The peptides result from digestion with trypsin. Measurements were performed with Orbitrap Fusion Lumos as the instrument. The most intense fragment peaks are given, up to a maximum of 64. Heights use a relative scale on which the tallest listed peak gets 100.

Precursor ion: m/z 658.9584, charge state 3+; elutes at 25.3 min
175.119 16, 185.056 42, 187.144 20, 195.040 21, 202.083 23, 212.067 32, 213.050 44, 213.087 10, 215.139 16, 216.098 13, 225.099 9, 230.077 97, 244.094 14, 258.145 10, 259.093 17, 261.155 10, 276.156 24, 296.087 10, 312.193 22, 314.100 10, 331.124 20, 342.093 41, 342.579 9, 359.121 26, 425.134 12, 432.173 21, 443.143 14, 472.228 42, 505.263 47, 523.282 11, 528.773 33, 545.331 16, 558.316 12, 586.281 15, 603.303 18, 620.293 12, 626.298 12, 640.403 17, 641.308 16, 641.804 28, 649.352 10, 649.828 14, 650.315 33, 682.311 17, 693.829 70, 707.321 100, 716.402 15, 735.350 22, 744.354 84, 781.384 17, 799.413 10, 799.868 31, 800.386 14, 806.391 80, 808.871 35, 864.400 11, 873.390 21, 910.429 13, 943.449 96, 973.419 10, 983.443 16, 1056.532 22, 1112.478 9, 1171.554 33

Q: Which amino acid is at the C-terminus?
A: Residue: lysine (K).

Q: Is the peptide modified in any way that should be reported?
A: Yes, modified as follows: deamidation on N8 and deamidation on N13.

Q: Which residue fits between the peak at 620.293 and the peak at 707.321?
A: Peak-to-peak difference 87.028; matches serine (S), residue mass 87.032.

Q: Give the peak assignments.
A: {"276.156": "y2 +EK", "505.263": "y4 +TQ", "620.293": "y5 +N(+0.98)", "707.321": "y6 +S", "806.391": "y7 +V", "943.449": "y8 +H", "472.228": "y8^2", "1056.532": "y9 +I", "528.773": "y9^2", "1171.554": "y10 +N(+0.98)", "586.281": "y10^2", "650.315": "y11^2 +Q", "693.829": "y12^2 +S", "744.354": "y13^2 +T", "808.871": "y14^2 +E", "873.390": "y15^2 +E", "230.077": "b2 +DN", "359.121": "b3 +E", "258.145": "y2-H2O", "641.308": "y11-H2O^2", "641.804": "y11-NH3^2", "735.350": "y13-H2O^2", "799.868": "y14-H2O^2", "864.400": "y15-H2O^2", "212.067": "b2-H2O", "213.050": "b2-NH3", "342.093": "b3-NH3", "202.083": "a2", "331.124": "a3", "216.098": "int(SQ)", "244.094": "int(NE)", "259.093": "int(EE)", "432.173": "int(TSQN(+0.98))"}

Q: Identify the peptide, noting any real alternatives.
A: DNEETSQN(+0.98)IHVSN(+0.98)TQEK
Estimated confidence: 0.98
Other possibilities: n/a

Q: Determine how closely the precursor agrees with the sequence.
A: Referenced to the computed m/z of 658.9556, the error is +4.2 ppm.

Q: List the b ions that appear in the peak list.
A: b2 and b3.

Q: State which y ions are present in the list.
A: y2, y4, y5, y6, y7, y8, y9, y10, y11, y12, y13, y14 and y15.